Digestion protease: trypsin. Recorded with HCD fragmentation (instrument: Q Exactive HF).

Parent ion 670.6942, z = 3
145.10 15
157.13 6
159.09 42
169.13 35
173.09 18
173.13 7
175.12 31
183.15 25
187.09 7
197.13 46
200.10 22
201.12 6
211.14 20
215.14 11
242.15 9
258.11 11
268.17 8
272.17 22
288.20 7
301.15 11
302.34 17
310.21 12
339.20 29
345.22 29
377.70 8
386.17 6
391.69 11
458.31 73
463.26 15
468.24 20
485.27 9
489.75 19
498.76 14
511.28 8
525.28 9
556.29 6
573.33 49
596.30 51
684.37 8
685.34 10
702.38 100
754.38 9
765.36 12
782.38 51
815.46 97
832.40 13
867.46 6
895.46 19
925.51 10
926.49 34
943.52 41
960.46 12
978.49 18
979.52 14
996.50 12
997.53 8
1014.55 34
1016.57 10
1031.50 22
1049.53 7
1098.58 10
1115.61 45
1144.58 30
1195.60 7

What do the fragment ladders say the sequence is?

The precursor appears at m/z 670.6942 with charge 3+; its neutral mass is 2009.061 Da.

We read the y series from the C-terminus, starting from water plus a proton (19.018):
y1 175.12: +156.10 = R
y2 288.20: +113.08 = L/I
y3 345.22: +57.02 = G
y4 458.31: +113.09 = L/I
y5 573.33: +115.02 = D
y6 702.38: +129.05 = E
y7 815.46: +113.08 = L/I
y8 943.52: +128.06 = Q
y9 1014.55: +71.03 = A
y10 1115.61: +101.06 = T
MH+ minus the last y ion: 894.46 = a stretch of undetermined residues

Here is the b series, read from the N-terminus and starting from a proton (1.007):
b2 211.14: +210.13 = a gap consistent with L/I + P
b3 339.20: +128.06 = Q
b4 468.24: +129.04 = E
b5 596.30: +128.06 = Q
b6 782.38: +186.08 = W
b7 895.46: +113.08 = L/I
b? 1195.60: +300.14 = a gap consistent with H + Y, or N + W

Putting the steps together: [gap 210.13]QEQWLTAQLEDLGLR. This is not a full sequence. Leu and Ile weigh the same, so both are written L.

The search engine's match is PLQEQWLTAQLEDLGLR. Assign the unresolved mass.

210.13 Da is PL, whose residues add up to 210.137.
Its calculated mass is 2009.058 Da, and the precursor gives 2009.061.

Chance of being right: 99%
Peaks accounted for: {"internal TA-CO": 145.10, "W immonium": 159.09, "internal TA": 173.09, "y1": 175.12, "a2": 183.15, "internal LT-H2O": 197.13, "internal AQ": 200.10, "b2": 211.14, "internal LT": 215.14, "internal LQ": 242.15, "internal QE": 258.11, "y2": 288.20, "internal TAQ": 301.15, "b3": 339.20, "y3": 345.22, "internal QEQ": 386.17, "y4": 458.31, "y8-H2O^2": 463.26, "b4": 468.24, "y5": 573.33, "b5": 596.30, "y6-H2O": 684.37, "y6": 702.38, "a6": 754.38, "b6-NH3": 765.36, "b6": 782.38, "y7": 815.46, "b7": 895.46, "y8-H2O": 925.51, "y8-NH3": 926.49, "y8": 943.52, "b8-H2O": 978.49, "y9-NH3": 997.53, "y9": 1014.55, "y10-NH3": 1098.58, "y10": 1115.61, "b10": 1195.60}